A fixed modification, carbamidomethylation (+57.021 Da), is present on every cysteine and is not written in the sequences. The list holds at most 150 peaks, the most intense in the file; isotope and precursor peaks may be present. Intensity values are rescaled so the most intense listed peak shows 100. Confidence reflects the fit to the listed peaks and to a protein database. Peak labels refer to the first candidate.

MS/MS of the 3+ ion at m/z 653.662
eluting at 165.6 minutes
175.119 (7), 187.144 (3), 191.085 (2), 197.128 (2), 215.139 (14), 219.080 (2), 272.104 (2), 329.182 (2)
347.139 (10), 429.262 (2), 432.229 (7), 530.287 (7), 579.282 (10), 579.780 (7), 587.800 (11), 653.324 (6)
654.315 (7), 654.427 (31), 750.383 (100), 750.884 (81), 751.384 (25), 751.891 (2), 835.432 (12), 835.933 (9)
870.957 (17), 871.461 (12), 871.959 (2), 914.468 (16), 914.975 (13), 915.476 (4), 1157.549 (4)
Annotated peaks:
mz,ion
175.119,y_1 +R
429.262,y_7++
530.287,y_9++ +SD
587.800,y_10++ +D
750.383,y_13++ +PLD
835.432,y_15++ +GI
870.957,y_16++ +A
914.468,y_17++ +S
219.080,b_2 +MS
347.139,b_4 +AG
579.282,y_10-NH3++
272.104,b_3-H2O
191.085,a_2
329.182,internal SAGI
579.780,y_10-NH3++ 13C
750.884,y_13++ 13C
751.384,y_13++ 13C2
751.891,y_13++ 13C3
835.933,y_15++ 13C
871.461,y_16++ 13C
871.959,y_16++ 13C2
914.975,y_17++ 13C
915.476,y_17++ 13C2
Peptide call: MSAGIPLDDSDRAGWLVR
Confidence in the match: firm, 99%
Matched intensity: 83%
Backbone bonds with an ion: 9 of 17
Source protein: Gluconokinase (gnuK, Q88HE4)
Position in protein: 48-65
Measured neutral mass: 1957.964 Da
Residues the ladder does not order: P6-D8, S10-D11, R12-V17

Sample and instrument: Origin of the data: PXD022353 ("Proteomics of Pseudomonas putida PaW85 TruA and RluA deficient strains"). Taxon: Pseudomonas putida KT2440. Recorded for this sample: strain: PaW85 (KT2440 isogenic); material: whole cells; genotype: wild type; medium: M9 glucose + casamino acids; time: mid-log phase. Digestion of the proteins employed trypsin. MS/MS acquired on LTQ Orbitrap XL.